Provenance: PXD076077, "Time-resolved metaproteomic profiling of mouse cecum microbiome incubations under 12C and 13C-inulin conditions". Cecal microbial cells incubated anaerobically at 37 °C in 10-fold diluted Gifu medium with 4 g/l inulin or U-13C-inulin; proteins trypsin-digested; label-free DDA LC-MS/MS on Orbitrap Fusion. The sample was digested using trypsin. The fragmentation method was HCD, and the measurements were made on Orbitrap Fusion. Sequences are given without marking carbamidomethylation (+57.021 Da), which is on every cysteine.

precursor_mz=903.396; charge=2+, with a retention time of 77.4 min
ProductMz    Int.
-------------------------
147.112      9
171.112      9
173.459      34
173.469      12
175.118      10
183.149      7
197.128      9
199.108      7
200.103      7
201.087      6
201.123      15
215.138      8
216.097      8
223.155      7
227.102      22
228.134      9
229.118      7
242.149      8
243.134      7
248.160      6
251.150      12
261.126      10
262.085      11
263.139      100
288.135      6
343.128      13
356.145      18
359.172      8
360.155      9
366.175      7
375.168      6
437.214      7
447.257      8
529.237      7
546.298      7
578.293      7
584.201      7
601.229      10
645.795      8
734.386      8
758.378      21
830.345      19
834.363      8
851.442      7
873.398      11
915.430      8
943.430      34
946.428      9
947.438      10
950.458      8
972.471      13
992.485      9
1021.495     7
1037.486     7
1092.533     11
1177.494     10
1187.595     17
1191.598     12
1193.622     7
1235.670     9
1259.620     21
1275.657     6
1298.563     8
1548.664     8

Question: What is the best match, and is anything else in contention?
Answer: HLDYWDLPEEMNPF
Est. probability: 0.99
Runners-up: none in contention

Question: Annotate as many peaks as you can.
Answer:
* 263.139 = y2+
* 943.430 = b7+
* 830.345 = b6+
* 356.145 = internal PEE
* 251.150 = b2+
* 601.229 = internal PEEMN
* 360.155 = y3-NH3+
* 359.172 = y3-H2O+
* 1298.563 = b10+
* 915.430 = a7+
* 223.155 = a2+
* 366.175 = b3+
* 529.237 = b4+